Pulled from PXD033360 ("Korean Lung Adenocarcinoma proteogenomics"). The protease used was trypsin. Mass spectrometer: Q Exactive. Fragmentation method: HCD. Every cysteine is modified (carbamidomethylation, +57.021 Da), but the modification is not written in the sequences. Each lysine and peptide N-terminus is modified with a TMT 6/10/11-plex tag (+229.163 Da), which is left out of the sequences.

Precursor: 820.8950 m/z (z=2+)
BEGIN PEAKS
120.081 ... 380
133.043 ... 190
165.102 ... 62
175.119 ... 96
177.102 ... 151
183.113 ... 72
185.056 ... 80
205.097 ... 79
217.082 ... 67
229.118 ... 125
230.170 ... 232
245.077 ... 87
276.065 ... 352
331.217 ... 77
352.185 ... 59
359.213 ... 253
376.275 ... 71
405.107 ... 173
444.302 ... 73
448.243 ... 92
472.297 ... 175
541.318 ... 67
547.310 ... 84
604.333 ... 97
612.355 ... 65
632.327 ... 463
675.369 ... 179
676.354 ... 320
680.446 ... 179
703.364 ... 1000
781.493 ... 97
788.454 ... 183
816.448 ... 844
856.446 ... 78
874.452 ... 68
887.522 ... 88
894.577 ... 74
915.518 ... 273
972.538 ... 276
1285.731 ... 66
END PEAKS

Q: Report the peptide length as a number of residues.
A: 12 residues long.

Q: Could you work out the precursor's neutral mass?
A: 1639.775 Da, obtained as 2 × (m/z − 1.00728).

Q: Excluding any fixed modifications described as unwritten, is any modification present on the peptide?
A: Negative.

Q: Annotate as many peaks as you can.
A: {"359.213": "b1 +E", "472.297": "b2 +I", "632.327": "b3 +C", "703.364": "b4 +A", "816.448": "b5 +L", "915.518": "b6 +V", "972.538": "b7 +G", "229.118": "y2-H2O", "331.217": "a1", "444.302": "a2", "604.333": "a3", "675.369": "a4", "788.454": "a5", "887.522": "a6", "177.102": "internal GF-CO", "205.097": "internal GF", "217.082": "internal DE-CO", "245.077": "internal DE", "276.065": "internal CD", "405.107": "internal CDE", "120.081": "imm. F", "133.043": "imm. C(cam)", "230.170": "whole tag"}

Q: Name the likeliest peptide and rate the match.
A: EICALVGFCDEV
Match confidence: 99%